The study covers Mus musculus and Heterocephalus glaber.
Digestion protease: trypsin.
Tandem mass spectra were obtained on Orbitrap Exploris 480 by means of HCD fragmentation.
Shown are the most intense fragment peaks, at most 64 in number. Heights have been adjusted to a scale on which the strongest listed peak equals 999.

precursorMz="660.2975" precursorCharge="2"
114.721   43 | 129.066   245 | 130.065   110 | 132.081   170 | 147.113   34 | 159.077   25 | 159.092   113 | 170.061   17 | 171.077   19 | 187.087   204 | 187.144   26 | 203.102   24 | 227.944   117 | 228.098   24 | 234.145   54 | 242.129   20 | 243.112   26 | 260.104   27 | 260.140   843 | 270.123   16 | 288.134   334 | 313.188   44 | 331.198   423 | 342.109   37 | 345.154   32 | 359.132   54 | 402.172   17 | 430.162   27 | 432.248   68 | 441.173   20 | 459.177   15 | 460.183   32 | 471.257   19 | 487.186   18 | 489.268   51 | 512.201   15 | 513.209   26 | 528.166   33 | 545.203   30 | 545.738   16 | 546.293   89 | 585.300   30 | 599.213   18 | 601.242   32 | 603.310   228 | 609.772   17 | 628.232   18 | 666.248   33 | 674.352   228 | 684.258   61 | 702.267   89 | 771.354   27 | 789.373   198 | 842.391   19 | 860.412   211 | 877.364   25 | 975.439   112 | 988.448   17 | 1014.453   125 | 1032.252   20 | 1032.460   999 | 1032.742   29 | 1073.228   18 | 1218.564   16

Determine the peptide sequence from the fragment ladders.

Converting the precursor at m/z 660.2975 (2+) to neutral mass gives 1318.580 Da.

The y ladder begins at 19.018 (water plus a proton) and is read from the C-terminus:
y1 147.113: +128.095 = K
y2 234.145: +87.032 = S
y3 331.198: +97.053 = P
y4 432.248: +101.050 = T
y5 489.268: +57.020 = G
y6 546.293: +57.025 = G
y7 603.310: +57.017 = G
y8 674.352: +71.042 = A
y9 789.373: +115.021 = D
y10 860.412: +71.039 = A
y11 975.439: +115.027 = D
y12 1032.460: +57.021 = G
From: last y ion; to: whole peptide (MH+); difference: 287.13 = maybe M + R, or T + W; order not shown

Beginning at a proton (1.007), read the b ions from the N-terminus:
b2 288.134: +287.127 = maybe M + R, or T + W; order not shown
b3 345.154: +57.020 = G
b4 460.183: +115.029 = D

Combined: {287.127}GDADAGGGTPSK. These steps give only the mass of each gap.

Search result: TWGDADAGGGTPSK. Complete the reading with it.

TW weighs 287.127, for the gap of 287.127.
Whole peptide: calculated 1318.579 Da, measured 1318.580.

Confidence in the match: 0.99
Fragment annotation: 147.11 y1+, 234.15 y2+, 331.20 y3+, 432.25 y4+, 489.27 y5+, 546.29 y6+, 603.31 y7+, 674.35 y8+, 789.37 y9+, 860.41 y10+, 975.44 y11+, 1032.46 y12+, 609.77 y13++, 288.13 b2+, 345.15 b3+, 460.18 b4+, 313.19 y3-H2O+, 471.26 y5-H2O+, 585.30 y7-H2O+, 1014.45 y12-H2O+, 270.12 b2-H2O+, 513.21 b5-H2O+, 628.23 b6-H2O+, 260.14 a2+, 129.07 internal AG, 159.08 internal GT, 359.13 internal WGD, 159.09 W immonium